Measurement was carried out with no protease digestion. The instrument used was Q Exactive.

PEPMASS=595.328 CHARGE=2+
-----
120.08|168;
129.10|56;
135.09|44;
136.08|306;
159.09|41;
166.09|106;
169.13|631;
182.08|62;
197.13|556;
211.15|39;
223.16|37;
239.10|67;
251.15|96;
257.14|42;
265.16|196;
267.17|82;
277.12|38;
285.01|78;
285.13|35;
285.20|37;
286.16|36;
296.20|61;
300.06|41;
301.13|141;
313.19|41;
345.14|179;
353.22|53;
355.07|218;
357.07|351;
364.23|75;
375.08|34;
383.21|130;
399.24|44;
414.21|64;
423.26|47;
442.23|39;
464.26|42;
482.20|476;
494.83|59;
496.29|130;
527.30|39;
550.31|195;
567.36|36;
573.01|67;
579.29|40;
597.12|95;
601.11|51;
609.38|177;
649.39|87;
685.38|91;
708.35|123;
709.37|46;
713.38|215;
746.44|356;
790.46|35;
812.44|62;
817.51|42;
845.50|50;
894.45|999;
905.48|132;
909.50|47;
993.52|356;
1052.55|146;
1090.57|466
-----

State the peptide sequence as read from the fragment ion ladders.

The neutral mass is 1188.641 Da for the 2+ precursor at m/z 595.328.

The y series goes from the C-terminus, and its starting value is water plus a proton (19.018):
y1 182.08: +163.06 = Y
y2 345.14: +163.06 = Y
y3 482.20: +137.06 = H
y 894.45: +412.25 = residues left unassigned
y 993.52: +99.07 = V
y 1090.57: +97.05 = P
Last y -> MH+ (whole peptide): 99.08 = V

b ions, from the N-terminus, starting at a proton (1.007):
b2 197.13: +196.12 = tentatively P + V, order unknown
b3 296.20: +99.07 = V
b 845.50: +549.30 = residues left unassigned
Interval from the last b ion to the full peptide (MH+ less H2O): 326.14 = maybe Y + Y

Sequence with mass gaps: VPV[412.25]HYY.

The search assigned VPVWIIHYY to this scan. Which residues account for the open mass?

412.25 Da is WII, whose residues add up to 412.247.
The whole peptide comes to 1188.633 Da, against 1188.641 measured.

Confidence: high, 99%
Ions assigned:
| m/z | ion |
|---|---|
| 136.08 | Y immonium |
| 159.09 | W immonium |
| 169.13 | a2+ |
| 182.08 | y1+ |
| 197.13 | b2+ |
| 223.16 | int IH-CO |
| 251.15 | int IH |
| 286.16 | int VW |
| 296.20 | b3+ |
| 301.13 | int HY |
| 345.14 | y2+ |
| 364.23 | int IIH |
| 383.21 | int PVW |
| 399.24 | int VWI |
| 414.21 | int IHY |
| 423.26 | b7++ |
| 482.20 | y3+ |
| 496.29 | int PVWI |
| 527.30 | int IIHY |
| 550.31 | int WIIH |
| 609.38 | int PVWII |
| 746.44 | int PVWIIH |
| 817.51 | a7+ |
| 845.50 | b7+ |
| 894.45 | y6+ |
| 993.52 | y7+ |
| 1090.57 | y8+ |